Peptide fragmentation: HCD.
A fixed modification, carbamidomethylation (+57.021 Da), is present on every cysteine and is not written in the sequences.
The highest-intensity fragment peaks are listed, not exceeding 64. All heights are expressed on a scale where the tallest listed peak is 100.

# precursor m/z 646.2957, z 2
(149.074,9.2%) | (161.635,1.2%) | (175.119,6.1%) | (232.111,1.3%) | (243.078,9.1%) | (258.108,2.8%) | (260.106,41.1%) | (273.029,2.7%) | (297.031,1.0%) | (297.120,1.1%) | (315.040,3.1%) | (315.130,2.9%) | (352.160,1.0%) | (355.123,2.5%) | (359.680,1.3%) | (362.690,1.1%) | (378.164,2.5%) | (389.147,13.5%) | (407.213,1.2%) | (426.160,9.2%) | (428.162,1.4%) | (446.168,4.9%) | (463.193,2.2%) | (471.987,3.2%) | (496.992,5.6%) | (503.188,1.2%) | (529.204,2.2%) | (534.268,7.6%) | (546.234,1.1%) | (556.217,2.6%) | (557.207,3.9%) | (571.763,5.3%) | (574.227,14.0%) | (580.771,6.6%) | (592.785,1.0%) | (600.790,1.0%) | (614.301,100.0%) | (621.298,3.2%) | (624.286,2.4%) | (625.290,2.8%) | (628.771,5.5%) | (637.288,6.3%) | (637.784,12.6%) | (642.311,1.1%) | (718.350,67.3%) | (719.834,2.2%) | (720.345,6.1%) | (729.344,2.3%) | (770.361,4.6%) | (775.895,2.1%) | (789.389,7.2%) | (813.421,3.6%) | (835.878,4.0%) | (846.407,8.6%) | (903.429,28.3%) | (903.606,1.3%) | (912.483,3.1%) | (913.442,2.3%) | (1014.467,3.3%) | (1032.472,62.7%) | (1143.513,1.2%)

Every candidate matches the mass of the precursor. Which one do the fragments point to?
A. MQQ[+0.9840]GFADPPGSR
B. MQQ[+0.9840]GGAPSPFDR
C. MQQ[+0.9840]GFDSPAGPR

B = MQQ[+0.9840]GGAPSPFDR.

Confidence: good
Labelled peaks: 175.119 -> y1, 232.111 -> a2, 243.078 -> b2-17, 258.108 -> int QQ[+0.9840], 260.106 -> b2, 315.130 -> int QQ[+0.9840]G, 359.680 -> y6^2, 389.147 -> b3, 428.162 -> b4-18, 446.168 -> b4, 503.188 -> b5, 534.268 -> y4, 546.234 -> a6, 556.217 -> b6-18, 571.763 -> y11-18^2, 574.227 -> b6, 580.771 -> y11^2, 621.298 -> y5, 637.288 -> p-18^2, 718.350 -> y6, 789.389 -> y7, 846.407 -> y8, 903.429 -> y9, 1014.467 -> y10-18, 1032.472 -> y10, 1143.513 -> y11-17